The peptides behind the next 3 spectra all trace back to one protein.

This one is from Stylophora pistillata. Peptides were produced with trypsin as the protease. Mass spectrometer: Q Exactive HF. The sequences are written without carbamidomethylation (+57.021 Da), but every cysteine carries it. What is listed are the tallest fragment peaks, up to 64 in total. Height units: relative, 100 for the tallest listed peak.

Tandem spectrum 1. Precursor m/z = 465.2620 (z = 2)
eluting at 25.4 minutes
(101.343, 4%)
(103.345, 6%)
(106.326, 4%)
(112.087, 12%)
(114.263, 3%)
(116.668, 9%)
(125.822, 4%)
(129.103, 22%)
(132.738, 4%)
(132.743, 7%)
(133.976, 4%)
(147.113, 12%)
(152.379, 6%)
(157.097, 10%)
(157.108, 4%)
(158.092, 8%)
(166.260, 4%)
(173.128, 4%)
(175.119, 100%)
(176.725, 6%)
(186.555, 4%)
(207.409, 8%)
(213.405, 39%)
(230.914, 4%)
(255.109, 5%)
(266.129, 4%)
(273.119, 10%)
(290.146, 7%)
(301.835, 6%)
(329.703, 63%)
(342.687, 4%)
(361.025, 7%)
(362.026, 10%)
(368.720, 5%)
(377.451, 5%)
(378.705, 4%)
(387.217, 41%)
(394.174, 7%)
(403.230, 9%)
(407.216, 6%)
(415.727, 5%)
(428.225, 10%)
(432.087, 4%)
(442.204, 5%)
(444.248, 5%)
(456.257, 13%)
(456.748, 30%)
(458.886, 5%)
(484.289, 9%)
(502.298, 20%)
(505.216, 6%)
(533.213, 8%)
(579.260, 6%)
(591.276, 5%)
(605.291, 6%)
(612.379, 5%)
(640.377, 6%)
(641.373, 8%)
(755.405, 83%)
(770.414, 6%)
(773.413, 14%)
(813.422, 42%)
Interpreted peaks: 112.087: imm(R-17); 129.103: a2; 157.097: b2; 157.108: y1-18; 158.092: y1-17; 175.119: y1; 273.119: y2-17; 290.146: y2; 329.703: y5(2+); 378.705: y6-17(2+); 387.217: y6(2+); 403.230: y3; 407.216: y7-17(2+); 415.727: y7(2+); 428.225: b4; 456.257: prec-18(2+); 456.748: prec-17(2+); 484.289: y4-18; 502.298: y4; 612.379: a6; 640.377: b6; 641.373: y5-17; 755.405: b7; 813.422: y7-17
Assignment: VGDRVIDR
Conf.: 0.99

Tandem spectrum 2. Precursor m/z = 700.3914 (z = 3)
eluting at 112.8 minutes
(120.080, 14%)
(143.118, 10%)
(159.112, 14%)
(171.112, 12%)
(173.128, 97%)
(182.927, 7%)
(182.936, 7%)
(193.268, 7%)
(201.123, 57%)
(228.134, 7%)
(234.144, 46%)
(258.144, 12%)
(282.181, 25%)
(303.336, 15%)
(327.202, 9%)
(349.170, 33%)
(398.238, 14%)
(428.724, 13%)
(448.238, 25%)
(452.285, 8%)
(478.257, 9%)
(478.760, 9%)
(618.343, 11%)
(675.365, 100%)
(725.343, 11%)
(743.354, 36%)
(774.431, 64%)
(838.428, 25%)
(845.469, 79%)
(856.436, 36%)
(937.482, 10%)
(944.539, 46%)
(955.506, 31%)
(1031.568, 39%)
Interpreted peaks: 143.118: internal-VA-28; 171.112: internal-VA; 173.128: a2; 201.123: b2; 228.134: internal-AVG; 258.144: internal-SVA; 327.202: internal-VAVG; 398.238: internal-QGVL; 618.343: y6; 675.365: y7; 725.343: b7-18; 743.354: b7; 774.431: y8; 838.428: b8-18; 845.469: y9; 856.436: b8; 944.539: y10; 955.506: b9; 1031.568: y11
Assignment: TVEEQGVLVISVAVGGVVDTK
Conf.: 0.99

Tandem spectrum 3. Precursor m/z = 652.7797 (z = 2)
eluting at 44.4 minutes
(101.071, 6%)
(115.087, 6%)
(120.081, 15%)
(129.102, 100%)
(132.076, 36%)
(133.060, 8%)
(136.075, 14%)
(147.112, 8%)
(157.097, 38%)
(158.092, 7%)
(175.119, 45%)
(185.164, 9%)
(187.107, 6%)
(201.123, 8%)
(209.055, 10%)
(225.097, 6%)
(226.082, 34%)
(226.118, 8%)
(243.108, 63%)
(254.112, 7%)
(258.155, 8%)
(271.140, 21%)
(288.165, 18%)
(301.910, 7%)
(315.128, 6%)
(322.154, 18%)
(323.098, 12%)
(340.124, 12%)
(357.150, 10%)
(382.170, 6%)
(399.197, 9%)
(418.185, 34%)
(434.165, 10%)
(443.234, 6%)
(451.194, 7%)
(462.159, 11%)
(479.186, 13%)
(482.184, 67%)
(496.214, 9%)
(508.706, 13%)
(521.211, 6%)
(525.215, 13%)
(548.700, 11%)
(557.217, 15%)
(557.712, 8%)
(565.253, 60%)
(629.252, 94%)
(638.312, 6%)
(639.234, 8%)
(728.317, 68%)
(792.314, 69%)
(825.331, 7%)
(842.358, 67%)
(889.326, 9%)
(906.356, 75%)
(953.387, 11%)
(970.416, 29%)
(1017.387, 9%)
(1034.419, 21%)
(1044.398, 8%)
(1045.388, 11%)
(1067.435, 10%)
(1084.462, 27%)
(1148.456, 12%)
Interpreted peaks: 101.071: imm(Q); 120.081: imm(F); 129.102: a2; 136.075: imm(Y); 157.097: b2; 158.092: y1-17; 175.119: y1; 243.108: internal-NQ; 254.112: b3-17; 258.155: y2-64; 271.140: b3; 322.154: y2; 357.150: internal-NQN; 382.170: b4-17; 399.197: b4; 418.185: y3-64; 482.184: y3; 496.214: b5-17; 565.253: y4-64; 629.252: y4; 728.317: y5-64; 792.314: y5; 842.358: y6-64; 889.326: y6-17; 906.356: y6; 970.416: y7-64; 1017.387: y7-17; 1034.419: y7; 1084.462: y8-64; 1148.456: y8
Assignment: GVNQNYFCM[+15.9949]R
Conf.: 0.99

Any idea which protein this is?
Hemicentin-1 (HMCN1, A0A2B4SKM3).